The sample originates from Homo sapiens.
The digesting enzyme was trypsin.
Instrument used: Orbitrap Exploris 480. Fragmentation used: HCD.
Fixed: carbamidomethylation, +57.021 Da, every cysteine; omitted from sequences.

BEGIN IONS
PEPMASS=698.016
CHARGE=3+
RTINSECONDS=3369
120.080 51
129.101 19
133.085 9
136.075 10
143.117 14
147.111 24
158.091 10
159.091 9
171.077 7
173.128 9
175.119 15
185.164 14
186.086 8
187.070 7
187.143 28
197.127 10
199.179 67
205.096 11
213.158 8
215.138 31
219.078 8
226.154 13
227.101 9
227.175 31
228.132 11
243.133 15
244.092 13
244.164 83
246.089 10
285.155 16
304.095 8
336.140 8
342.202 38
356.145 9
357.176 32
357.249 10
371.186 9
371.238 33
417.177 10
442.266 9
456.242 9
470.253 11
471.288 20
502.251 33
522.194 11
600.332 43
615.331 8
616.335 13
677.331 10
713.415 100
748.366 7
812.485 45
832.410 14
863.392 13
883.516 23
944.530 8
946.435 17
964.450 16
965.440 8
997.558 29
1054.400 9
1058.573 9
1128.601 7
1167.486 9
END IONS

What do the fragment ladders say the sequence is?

From precursor m/z 698.016 and charge 3+, the neutral mass comes to 2091.026 Da.

y-ion ladder, read starting at the C-terminus, from H2O plus a proton (19.018):
y1 147.111: +128.093 = K
y2 244.164: +97.053 = P
y3 357.249: +113.085 = L/I
y4 471.288: +114.039 = N
y5 600.332: +129.044 = E
y6 713.415: +113.083 = L/I
y7 812.485: +99.070 = V
y8 883.516: +71.031 = A
y9 997.558: +114.042 = N
y10 1128.601: +131.043 = M
Delta mass, final y ion to intact peptide (MH+): 963.43 = a gap of unknown composition

b ions in order from the N-terminus, measured from a proton (1.007):
b2 227.175: +226.168 = perhaps L/I + L/I
b3 342.202: +115.027 = D
b? 677.331: +335.129 = a gap of unknown composition
b? 748.366: +71.035 = A
b? 863.392: +115.026 = D
b? 964.450: +101.058 = T

From these steps alone: [226.168 Da]D[335.129 Da]ADTMNAVLENLPK. Mass does not tell L from I, so L stands for either.

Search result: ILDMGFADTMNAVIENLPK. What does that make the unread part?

226.168 Da is IL, whose residues add up to 226.168.
335.129 Da is MGF, whose residues add up to 335.130.
Peptide mass: 2091.038 Da (calculated).

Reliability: confident, 99%
Peak assignments: {"147.111": "y1", "244.164": "y2", "357.249": "y3", "471.288": "y4", "600.332": "y5", "713.415": "y6", "812.485": "y7", "883.516": "y8", "442.266": "y8²⁺", "997.558": "y9", "1128.601": "y10", "615.331": "y11²⁺", "227.175": "b2", "342.202": "b3", "677.331": "b6", "748.366": "b7", "863.392": "b8", "964.450": "b9", "129.101": "y1-H2O", "226.154": "y2-H2O", "946.435": "b9-H2O", "199.179": "a2", "158.091": "internal NA-CO", "185.164": "internal VI-CO", "186.086": "internal NA", "187.070": "internal AD", "205.096": "internal GF", "213.158": "internal VI", "215.138": "internal IE-CO", "228.132": "internal NL", "243.133": "internal IE", "244.092": "internal EN", "246.089": "internal MN", "285.155": "internal NAV", "304.095": "internal DMG", "357.176": "internal IEN", "417.177": "internal LDMG", "456.242": "internal VIEN", "120.080": "immonium F"}